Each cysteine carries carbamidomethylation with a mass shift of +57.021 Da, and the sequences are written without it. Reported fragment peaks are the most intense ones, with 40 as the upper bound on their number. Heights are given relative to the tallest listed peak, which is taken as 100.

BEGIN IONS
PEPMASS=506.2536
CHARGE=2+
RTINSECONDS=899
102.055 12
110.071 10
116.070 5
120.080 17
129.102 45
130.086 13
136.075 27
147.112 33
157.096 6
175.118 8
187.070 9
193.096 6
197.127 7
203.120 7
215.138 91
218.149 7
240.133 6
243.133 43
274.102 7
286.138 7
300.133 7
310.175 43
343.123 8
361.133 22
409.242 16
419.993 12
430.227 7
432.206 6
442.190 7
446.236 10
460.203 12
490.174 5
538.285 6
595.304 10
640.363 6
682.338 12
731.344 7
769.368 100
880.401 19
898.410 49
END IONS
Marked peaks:
147.112,y1
310.175,y2
409.242,y3
538.285,y4
595.304,y5
682.338,y6
769.368,y7
898.410,y8
243.133,b2
129.102,y1-18
130.086,y1-17
880.401,y8-18
215.138,a2
187.070,int GE
274.102,int SGE
286.138,int GEV
361.133,int ESSG
102.055,imm. E
136.075,imm. Y
Top hit: IESSGEVYK 0.99
Modifications: none
Molecular formula: C44H70N10O17
Precursor error: +0.6 ppm
Measured neutral mass: 1010.493 Da
Order not shown by the fragments: none

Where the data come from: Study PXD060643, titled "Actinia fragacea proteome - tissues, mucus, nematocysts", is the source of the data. The material is from Actinia fragacea. The enzyme used for digestion was trypsin. The instrument was Q Exactive HF.